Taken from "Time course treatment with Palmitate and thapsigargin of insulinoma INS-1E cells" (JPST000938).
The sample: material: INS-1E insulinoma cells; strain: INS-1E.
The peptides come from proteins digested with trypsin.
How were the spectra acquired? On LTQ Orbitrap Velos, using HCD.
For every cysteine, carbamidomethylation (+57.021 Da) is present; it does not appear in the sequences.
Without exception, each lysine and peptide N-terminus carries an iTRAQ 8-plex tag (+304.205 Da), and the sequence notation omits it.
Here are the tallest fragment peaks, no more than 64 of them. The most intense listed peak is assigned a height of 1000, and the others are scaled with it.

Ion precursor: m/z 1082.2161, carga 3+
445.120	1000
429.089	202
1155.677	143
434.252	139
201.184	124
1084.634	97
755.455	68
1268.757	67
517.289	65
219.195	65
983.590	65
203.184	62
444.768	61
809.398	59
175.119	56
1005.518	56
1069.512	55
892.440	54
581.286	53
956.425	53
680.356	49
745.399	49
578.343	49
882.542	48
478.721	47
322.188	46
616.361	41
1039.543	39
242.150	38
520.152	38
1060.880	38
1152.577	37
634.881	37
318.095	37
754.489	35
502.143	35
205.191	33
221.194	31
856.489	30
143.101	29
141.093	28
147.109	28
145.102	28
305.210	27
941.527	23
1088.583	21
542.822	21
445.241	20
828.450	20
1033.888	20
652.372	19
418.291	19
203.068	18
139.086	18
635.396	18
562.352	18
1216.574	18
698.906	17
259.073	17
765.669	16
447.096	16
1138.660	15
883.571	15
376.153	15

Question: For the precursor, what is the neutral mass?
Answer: The calculation (m/z − 1.00728) × 3 returns 3243.626 Da.

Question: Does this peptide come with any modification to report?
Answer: Yes (oxidation on M2 and oxidation on M5).

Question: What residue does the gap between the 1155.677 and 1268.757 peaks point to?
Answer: The residue matching the gap of 113.080 is leucine or isoleucine (L/I), residue mass 113.084.

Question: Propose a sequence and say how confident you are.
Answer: EM(+15.99)VEM(+15.99)LFSDDSDLQLATTQKFR (99%)

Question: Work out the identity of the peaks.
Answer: y1 at 175.119, y2 at 322.188, y3 at 754.489, y4 at 882.542, y5 at 983.590, y6 at 1084.634, y6++ at 542.822, y7 at 1155.677, y7++ at 578.343, y8 at 1268.757, y8++ at 634.881, y9++ at 698.906, y10++ at 755.455, y12++ at 856.489, b1 at 434.252, b2 at 581.286, b3 at 680.356, b4 at 809.398, b5 at 956.425, b6 at 1069.512, b7 at 1216.574, y7-NH3 at 1138.660, b2-CH4SO at 517.289, b3-CH4SO at 616.361, b4-CH4SO at 745.399, b5-CH4SO at 892.440, b6-CH4SO at 1005.518, b7-CH4SO at 1152.577, a3 at 652.372, p-CH4SO+++ at 1060.880, internal-SDD at 318.095, internal-M(+15.99)VE at 376.153, intact tag at 305.210

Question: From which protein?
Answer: Importin subunit alpha (Kpna6, Q3KR98, Rattus norvegicus), residues 89 to 110.

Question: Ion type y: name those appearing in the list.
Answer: y1, y2, y3, y4, y5, y6, y7, y8, y9, y10 and y12.

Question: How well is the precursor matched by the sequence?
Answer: Using the theoretical m/z of 1082.2157, one obtains an error of +0.4 ppm.